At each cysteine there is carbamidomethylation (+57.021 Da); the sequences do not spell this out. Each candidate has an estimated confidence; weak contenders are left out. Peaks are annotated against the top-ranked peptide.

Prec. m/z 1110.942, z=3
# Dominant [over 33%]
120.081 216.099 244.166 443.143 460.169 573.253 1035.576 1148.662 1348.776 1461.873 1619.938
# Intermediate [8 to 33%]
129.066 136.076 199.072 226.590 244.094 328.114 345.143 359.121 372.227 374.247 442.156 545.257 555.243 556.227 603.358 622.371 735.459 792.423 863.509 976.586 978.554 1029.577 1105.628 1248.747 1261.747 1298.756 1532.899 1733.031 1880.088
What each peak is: {"y2 +PK": 244.166, "y3 +Q": 372.227, "y5 +HL": 622.371, "y6 +L": 735.459, "y8 +GW": 978.554, "y9 +G": 1035.576, "y10 +I": 1148.662, "y11 +L": 1261.747, "y12 +S": 1348.776, "y13 +L": 1461.873, "y14 +A": 1532.899, "y15 +S": 1619.938, "y16 +L": 1733.031, "y17 +F": 1880.088, "b2 +TN": 216.099, "b3 +E": 345.143, "b4 +D": 460.169, "b5 +L": 573.253, "b2-NH3": 199.072, "b3-NH3": 328.114, "b4-H2O": 442.156, "b4-NH3": 443.143, "b5-H2O": 555.243, "b5-NH3": 556.227, "a5": 545.257, "int GA": 129.066, "int NE": 244.094, "int NED": 359.121, "int LFL": 374.247, "imm F": 120.081, "imm Y": 136.076}
ID: TNEDLYTGALFLLFLSALSLIGGWLHLQPK (very strong)
Mods: none | Formula: C159H244N36O42 | Monoisotopic mass: 3329.8064 Da | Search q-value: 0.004 | Protein: Photosystem I P700 chlorophyll a apoprotein A2 (psaB, P56767) | Protein's organism: Arabidopsis thaliana | Measured neutral mass: 3329.804 Da | Order not fixed by the main ion series: T1-N2, Y6-L13, G23-W24, H26-L27, P29-K30

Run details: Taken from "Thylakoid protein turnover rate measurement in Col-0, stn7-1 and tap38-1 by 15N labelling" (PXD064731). Species: Arabidopsis thaliana. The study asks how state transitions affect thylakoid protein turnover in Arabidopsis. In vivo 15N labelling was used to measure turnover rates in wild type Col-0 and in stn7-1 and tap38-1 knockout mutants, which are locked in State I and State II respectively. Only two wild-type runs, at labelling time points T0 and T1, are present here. Recorded for this sample: strain: Col-0; genotype: wild type; treatment: 15N metabolic labelling. The enzyme used for digestion was trypsin. These are HCD spectra acquired on Orbitrap Exploris 240.